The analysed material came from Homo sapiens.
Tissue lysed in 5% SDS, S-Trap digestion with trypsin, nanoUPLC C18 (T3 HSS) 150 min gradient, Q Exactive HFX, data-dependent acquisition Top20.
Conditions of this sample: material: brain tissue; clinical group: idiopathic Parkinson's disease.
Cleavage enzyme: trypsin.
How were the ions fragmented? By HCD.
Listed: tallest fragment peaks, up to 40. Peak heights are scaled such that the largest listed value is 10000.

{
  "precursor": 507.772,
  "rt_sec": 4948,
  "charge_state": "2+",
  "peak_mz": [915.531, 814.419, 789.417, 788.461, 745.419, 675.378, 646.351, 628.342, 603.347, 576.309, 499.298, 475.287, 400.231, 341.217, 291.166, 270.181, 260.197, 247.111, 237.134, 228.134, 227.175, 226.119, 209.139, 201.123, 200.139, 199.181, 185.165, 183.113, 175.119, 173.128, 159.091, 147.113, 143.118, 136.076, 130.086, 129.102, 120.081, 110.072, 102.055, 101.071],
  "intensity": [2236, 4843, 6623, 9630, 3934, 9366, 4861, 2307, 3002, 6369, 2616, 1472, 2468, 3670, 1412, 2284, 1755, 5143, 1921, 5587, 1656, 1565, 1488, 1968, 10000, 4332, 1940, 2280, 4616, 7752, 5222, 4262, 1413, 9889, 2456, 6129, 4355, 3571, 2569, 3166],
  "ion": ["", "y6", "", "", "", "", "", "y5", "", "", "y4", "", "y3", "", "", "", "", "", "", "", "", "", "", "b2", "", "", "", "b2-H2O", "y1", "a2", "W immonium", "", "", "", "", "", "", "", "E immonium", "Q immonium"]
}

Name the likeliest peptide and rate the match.
TVWEVPQR
Confidence in the match: 0.99
Likely also present: VGIVGNLASGK (2+), giving 147.113 y1; 270.181 b3; 291.166 y3; 475.287 y5; 646.351 y7; 745.419 y8; 915.531 y10